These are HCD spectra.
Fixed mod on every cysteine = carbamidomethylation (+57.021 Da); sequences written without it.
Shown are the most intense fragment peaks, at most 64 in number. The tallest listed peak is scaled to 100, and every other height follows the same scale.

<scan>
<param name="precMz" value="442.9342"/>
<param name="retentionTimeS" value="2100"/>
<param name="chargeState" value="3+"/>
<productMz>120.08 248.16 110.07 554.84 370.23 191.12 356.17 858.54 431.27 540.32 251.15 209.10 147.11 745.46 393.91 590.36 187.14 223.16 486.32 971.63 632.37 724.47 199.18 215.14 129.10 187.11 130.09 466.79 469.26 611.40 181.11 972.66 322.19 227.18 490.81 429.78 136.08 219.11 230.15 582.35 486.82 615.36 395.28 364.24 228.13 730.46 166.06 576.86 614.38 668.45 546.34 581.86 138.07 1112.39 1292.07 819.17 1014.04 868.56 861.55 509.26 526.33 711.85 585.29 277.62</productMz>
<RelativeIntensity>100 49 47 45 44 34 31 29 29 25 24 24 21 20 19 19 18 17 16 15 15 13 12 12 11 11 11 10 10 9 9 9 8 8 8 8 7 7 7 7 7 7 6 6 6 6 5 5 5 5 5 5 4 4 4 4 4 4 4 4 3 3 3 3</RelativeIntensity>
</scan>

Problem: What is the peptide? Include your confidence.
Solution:
* FAHLLILRDTK, near certain, 98%

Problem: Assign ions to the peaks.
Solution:
110.07	H immonium
120.08	F immonium
129.10	y1-H2O
130.09	y1-NH3
147.11	y1
181.11	int. AH-CO
191.12	a2
199.18	int. LL-CO
209.10	int. AH
219.11	b2
223.16	int. HL-CO
227.18	int. LL
230.15	y2-H2O
248.16	y2
251.15	int. HL
322.19	int. AHL
356.17	b3
364.24	int. HLL
370.23	y9³⁺
393.91	y10³⁺
429.78	y7²⁺
486.32	y8²⁺
540.32	b9²⁺
554.84	y9²⁺
590.36	y10²⁺
632.37	y5
745.46	y6
858.54	y7
971.63	y8